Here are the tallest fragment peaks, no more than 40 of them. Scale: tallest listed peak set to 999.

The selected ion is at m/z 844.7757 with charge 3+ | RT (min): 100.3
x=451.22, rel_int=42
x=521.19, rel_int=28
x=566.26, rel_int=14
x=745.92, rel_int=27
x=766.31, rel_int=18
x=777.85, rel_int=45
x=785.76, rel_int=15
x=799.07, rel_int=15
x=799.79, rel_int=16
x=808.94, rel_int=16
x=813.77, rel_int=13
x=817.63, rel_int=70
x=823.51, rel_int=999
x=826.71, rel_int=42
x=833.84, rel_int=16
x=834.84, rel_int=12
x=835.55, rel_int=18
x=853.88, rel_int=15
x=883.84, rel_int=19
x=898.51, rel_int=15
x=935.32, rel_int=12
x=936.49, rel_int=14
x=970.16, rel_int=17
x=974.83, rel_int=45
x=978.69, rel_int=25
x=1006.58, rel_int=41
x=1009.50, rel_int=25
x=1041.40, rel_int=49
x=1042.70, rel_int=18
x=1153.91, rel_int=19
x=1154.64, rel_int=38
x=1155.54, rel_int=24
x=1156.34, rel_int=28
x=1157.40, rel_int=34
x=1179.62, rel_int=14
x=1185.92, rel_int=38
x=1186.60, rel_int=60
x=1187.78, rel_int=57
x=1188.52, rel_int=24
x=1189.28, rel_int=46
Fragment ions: y1+ (451.22), b2+ (521.19), b11++ (777.85), y6+ (978.69), y15++ (1006.58), b16++ (1041.40)
Candidate sequences: {"[+304.2071]-TDITYPAGFM[+15.9949]DVISIDK[+304.2071] with a sodium ion in place of a proton (+21.982 Da) (unlocalised)": "40%"}
Observed mass: 2531.305 Da

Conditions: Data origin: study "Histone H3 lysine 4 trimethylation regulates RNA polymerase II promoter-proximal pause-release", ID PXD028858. The specimen is from Mus musculus. Recorded for this sample: strain: E14 embryonic stem cells, DPY30-mAID; material: cells; extract: immunoprecipitate; mixed conditions: vehicle (DMSO) 0 h and auxin 8 h; anti-RNA polymerase II and IgG control pull-downs. The proteins had been digested by trypsin. Fragment spectra were generated by CID and measured on Orbitrap Fusion Lumos. Fragment masses are of low resolution, good to about 0.5 m/z.